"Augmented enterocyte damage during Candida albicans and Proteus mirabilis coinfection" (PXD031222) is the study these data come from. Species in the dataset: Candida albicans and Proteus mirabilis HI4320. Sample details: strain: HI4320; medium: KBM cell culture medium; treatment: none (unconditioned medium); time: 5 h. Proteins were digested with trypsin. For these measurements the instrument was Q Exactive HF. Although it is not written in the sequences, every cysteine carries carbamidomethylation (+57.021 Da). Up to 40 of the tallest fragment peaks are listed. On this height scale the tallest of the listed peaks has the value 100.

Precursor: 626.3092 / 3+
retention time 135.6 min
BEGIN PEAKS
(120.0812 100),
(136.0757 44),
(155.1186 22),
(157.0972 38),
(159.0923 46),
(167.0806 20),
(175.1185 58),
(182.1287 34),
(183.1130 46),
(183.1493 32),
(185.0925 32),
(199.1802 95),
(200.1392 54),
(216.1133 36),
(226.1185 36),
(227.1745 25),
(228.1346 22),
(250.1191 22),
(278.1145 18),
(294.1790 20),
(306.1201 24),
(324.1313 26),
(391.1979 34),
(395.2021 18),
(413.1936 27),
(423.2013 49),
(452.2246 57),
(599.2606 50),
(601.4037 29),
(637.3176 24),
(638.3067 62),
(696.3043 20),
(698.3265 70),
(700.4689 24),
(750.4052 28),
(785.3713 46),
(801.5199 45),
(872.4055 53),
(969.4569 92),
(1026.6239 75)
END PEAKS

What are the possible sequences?
FQHGEVPLPSFWGGYR
Est. probability: 99%

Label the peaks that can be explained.
175.1185 → y1
395.2021 → y3
452.2246 → y4
638.3067 → y5
785.3713 → y6
872.4055 → y7
969.4569 → y8
413.1936 → b3
599.2606 → b5
698.3265 → b6
157.0972 → internal-PS-CO
167.0806 → internal-PS-H2O
185.0925 → internal-PS
278.1145 → internal-GGY
306.1201 → internal-HGE-H2O
324.1313 → internal-HGE
423.2013 → internal-HGEV
120.0812 → immonium F
136.0757 → immonium Y
159.0923 → immonium W

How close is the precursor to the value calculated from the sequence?
The error is +0.1 ppm, given a calculated m/z of 626.3092.

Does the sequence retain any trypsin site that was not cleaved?
None were missed.

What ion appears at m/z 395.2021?
The peak at m/z 395.2021 comes from y3, that is, the last 3 residues (GYR), charge 1+.